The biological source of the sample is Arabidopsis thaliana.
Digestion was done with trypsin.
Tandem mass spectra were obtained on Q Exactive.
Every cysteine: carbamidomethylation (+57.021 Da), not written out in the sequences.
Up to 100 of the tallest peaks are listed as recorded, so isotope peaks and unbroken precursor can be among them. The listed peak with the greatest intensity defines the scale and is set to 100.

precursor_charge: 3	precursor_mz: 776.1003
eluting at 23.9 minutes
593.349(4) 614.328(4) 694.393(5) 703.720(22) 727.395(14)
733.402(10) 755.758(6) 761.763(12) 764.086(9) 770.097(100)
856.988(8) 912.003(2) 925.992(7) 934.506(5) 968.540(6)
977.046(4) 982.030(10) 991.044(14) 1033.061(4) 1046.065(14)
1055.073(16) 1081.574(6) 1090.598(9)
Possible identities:
1. AGTLRDREIELRAEVSAIQAK: 90%
PTMs: none
Error: +1.1 ppm
Share of listed intensity explained: 68%
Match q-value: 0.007
Protein match: Chaperone protein ClpC1, chloroplastic (CLPC1, Q9FI56)
Position in protein: 533-553
Species: Arabidopsis thaliana
Annotated peaks: 593.349 y11^2, 614.328 b6, 770.097 precursor-H2O^3, 856.988 y15^2, 925.992 b17-NH3^2, 934.506 b17^2, 982.030 b18-H2O^2, 991.044 b18^2, 1046.065 b19-H2O^2, 1055.073 b19^2, 1081.574 b20-H2O^2, 1090.598 b20^2